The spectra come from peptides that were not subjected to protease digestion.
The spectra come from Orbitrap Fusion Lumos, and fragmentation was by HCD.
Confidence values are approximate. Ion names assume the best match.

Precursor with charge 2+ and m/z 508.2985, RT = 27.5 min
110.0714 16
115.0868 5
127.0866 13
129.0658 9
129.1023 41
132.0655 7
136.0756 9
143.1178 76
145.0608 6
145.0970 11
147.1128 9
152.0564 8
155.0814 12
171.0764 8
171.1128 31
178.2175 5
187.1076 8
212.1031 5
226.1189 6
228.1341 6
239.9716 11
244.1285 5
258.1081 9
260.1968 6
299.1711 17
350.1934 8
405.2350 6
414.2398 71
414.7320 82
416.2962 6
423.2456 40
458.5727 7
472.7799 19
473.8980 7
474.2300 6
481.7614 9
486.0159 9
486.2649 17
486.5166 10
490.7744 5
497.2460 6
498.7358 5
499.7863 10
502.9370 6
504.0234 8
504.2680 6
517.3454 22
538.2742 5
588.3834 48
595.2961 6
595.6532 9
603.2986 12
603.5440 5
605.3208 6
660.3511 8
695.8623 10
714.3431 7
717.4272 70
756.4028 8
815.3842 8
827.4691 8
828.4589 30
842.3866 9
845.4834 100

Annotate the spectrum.
147.1128 (y1 +K), 260.1968 (y2 +L), 416.2962 (y3 +R), 517.3454 (y4 +T), 588.3834 (y5 +A), 717.4272 (y6 +E), 845.4834 (y7 +Q), 423.2456 (y7++), 472.7799 (y8++ +V), 171.1128 (b2 +AV), 299.1711 (b3 +Q), 756.4028 (b7), 129.1023 (y1-H2O), 827.4691 (y7-H2O), 828.4589 (y7-NH3), 414.2398 (y7-H2O++), 414.7320 (y7-NH3++), 143.1178 (a2), 499.7863 (p-NH3++), 228.1341 (int VQ), 258.1081 (int QE)

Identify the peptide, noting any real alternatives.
{"AVQEATRLK": "almost certain"}

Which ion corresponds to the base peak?
m/z 845.4834 is assigned as y7, that is, the last 7 residues (QEATRLK), charge 1+.

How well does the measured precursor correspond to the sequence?
Computed m/z 508.2984, giving +0.2 ppm error.

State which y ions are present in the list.
y1, y2, y3, y4, y5, y6, y7 and y8.

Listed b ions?
b2, b3 and b7.